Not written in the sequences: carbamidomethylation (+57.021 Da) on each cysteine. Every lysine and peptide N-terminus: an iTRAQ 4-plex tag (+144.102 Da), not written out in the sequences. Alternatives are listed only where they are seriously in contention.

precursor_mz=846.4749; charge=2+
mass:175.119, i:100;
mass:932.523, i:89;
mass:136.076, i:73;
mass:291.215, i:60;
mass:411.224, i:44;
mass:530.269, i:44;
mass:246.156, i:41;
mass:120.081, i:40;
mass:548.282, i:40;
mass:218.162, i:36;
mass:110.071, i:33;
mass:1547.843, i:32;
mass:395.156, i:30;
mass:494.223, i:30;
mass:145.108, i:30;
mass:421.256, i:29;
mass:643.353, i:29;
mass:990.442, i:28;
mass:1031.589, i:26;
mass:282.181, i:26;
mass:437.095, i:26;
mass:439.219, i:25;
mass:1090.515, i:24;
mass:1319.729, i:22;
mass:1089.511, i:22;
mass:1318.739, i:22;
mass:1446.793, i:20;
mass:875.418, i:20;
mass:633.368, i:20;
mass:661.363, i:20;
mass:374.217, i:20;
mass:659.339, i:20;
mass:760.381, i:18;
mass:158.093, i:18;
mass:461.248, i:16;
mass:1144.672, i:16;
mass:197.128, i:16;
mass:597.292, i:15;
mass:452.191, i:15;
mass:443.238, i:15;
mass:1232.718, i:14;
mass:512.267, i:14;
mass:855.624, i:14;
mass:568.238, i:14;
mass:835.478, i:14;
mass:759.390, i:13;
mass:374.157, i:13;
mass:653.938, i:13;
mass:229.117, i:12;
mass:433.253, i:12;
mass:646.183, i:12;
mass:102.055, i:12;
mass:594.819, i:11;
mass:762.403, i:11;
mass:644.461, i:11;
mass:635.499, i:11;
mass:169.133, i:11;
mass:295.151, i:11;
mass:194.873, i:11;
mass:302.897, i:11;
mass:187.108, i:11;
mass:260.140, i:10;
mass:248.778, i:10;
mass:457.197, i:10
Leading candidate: TQSSLVPALTEFVR
Confidence in the match: almost certain
Modified residues: only the fixed ones
Elemental formula: C73[13C]3H126N19[15N]O23
Matched intensity: 50%
Bonds covered: 8 of 13
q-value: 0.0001
Source protein: Protein CutA (Cuta, Q9CQ89)
Position in protein: 123-136
Taxon: Mus musculus
Order not fixed by the main ion series: P7-E11, F12-V13
What each peak is: 175.119 [y1]; 932.523 [y8]; 530.269 [b4-18]; 246.156 [b1]; 120.081 [immonium F]; 548.282 [b4]; 218.162 [a1]; 145.108 [cleaved tag]; 421.256 [y3]; 643.353 [b5-18]; 1031.589 [y9]; 282.181 [int(PAL)]; 1318.739 [y12]; 1446.793 [y13]; 633.368 [a5]; 661.363 [b5]; 374.217 [b2]; 659.339 [int(PALTEF)]; 158.093 [y1-17]; 461.248 [b3]; 1144.672 [y10]; 197.128 [int(VP)]; 443.238 [b3-18]; 433.253 [a3]; 102.055 [immonium E]; 169.133 [int(VP-28)]

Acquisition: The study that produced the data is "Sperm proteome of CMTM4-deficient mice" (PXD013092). The biological source of the sample is Mus musculus. Experimental condition: material: sperm; itraq mix: Cmtm4 knockout and wild type. Peptides were produced with trypsin as the protease. These spectra were measured on Q Exactive.